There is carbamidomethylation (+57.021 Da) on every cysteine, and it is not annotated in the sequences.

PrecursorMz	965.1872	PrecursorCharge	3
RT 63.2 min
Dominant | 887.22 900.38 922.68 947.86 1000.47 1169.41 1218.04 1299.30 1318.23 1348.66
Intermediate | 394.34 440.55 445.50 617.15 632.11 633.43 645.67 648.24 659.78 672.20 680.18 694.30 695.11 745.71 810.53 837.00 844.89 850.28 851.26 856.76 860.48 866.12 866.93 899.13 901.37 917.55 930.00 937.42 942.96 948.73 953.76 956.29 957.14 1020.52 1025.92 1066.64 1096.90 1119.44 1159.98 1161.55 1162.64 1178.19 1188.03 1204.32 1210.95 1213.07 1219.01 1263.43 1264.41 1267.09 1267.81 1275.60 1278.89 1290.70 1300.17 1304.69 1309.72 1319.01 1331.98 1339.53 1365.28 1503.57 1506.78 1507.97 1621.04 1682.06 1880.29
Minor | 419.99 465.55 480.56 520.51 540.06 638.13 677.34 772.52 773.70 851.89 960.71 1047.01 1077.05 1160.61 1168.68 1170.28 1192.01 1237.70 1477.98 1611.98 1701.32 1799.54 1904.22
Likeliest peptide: VVVATSSSLLHTPVDLNNETKLDAEIK - 99%
Molecular formula: C126H213N33O44
Matched intensity: 20%
Cleavages seen: 12 of 26
Source protein: 5-methyltetrahydropteroyltriglutamate--homocysteine methyltransferase (MET6, P05694)
Position in protein: 329-355
Species: Saccharomyces cerevisiae
Measured neutral mass: 2892.540 Da
Matched peaks:
- 638.13: y11^2 or b13-18^2
- 810.53: b16^2
- 850.28: y15^2
- 900.38: y16^2
- 917.55: y8
- 1025.92: y18^2
- 1160.61: y10
- 1169.41: y21^2
- 1213.07: y22^2
- 1218.04: b23^2
- 1263.43: y23^2
- 1348.66: y25^2
- 1506.78: b15
- 1507.97: b15 isotope

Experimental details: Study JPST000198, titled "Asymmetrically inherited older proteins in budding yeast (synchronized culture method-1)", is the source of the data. Origin (species): Saccharomyces cerevisiae. Recorded for this sample: material: daughter cells; treatment: alpha-factor synchronization; time: one cell cycle after G1 release; fraction: fraction 6. The peptides result from digestion with trypsin. Instrument = LTQ Orbitrap. Expect fragment mass errors of up to 0.5 m/z.